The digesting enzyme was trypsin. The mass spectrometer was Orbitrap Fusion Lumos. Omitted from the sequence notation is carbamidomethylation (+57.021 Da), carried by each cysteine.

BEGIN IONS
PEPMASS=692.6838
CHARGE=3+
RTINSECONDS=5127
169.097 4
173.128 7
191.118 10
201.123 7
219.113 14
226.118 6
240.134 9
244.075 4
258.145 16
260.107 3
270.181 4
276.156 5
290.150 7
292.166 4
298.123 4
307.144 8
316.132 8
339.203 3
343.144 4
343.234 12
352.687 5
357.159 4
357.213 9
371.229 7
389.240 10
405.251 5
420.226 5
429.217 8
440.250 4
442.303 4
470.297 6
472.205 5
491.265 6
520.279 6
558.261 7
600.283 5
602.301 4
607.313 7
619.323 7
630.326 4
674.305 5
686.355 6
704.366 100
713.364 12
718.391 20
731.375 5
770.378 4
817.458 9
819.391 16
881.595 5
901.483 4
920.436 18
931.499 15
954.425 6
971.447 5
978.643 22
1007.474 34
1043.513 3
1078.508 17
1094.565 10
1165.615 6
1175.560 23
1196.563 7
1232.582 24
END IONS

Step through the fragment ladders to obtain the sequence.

The 3+ precursor ion, m/z 692.6838, has neutral mass 2075.030 Da.

Stepping through the y ions from the C-terminus, beginning from water plus a proton (19.018):
y2 276.156: +257.138 = a gap that may be E + K, or R + T (this step gives no order)
y3 389.240: +113.084 = L/I
y4 520.279: +131.039 = M
y5 607.313: +87.034 = S
y6 704.366: +97.053 = P
y7 819.391: +115.025 = D
y8 920.436: +101.045 = T
y9 1007.474: +87.038 = S
y10 1078.508: +71.034 = A
y11 1175.560: +97.052 = P
y12 1232.582: +57.022 = G
Final y -> MH+: 843.45 = an unresolved gap

b series (read from the N-terminus; start 1.007, a proton):
b2 201.123: +200.116 = a gap that may be L/I + S, or T + V (this step gives no order)
b3 258.145: +57.022 = G
b4 371.229: +113.084 = L/I
b5 470.297: +99.068 = V
b6 630.326: +160.029 = C(+57.02)
b7 731.375: +101.049 = T
b9 901.483: +170.108 = a gap that may be A + V, or G + L/I (this step gives no order)

The complement of y 1232.582 lies 113.09 from b 731.375: L/I

Putting the steps together: [200.116]GLVCTLGPASTDPSML[257.138]. This is not a full sequence. Each L may be isoleucine.

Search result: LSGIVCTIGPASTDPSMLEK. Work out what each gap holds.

Gap 200.116 -> LS (200.116)
Gap 257.138 -> EK (257.138)
The whole peptide comes to 2075.028 Da, against 2075.030 measured.

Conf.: 0.99
Peak identities: internal PA (169.097) | a2+ (173.128) | b2+ (201.123) | internal GPA (226.118) | b3-H2O+ (240.134) | b3+ (258.145) | internal VC (260.107) | internal GIV (270.181) | y2+ (276.156) | internal PSM-H2O (298.123) | internal PSM (316.132) | internal IGPA (339.203) | a4+ (343.234) | y6++ (352.687) | internal SGIV (357.213) | b4+ (371.229) | y3+ (389.240) | internal PSML (429.217) | a5+ (442.303) | b5+ (470.297) | internal PASTD (472.205) | y4+ (520.279) | internal PSMLE (558.261) | y5+ (607.313) | b6+ (630.326) | y6-H2O+ (686.355) | y6+ (704.366) | b7-H2O+ (713.364) | b7+ (731.375) | y7+ (819.391) | b9+ (901.483) | y8+ (920.436) | y9+ (1007.474) | y10+ (1078.508) | y11+ (1175.560) | y12+ (1232.582)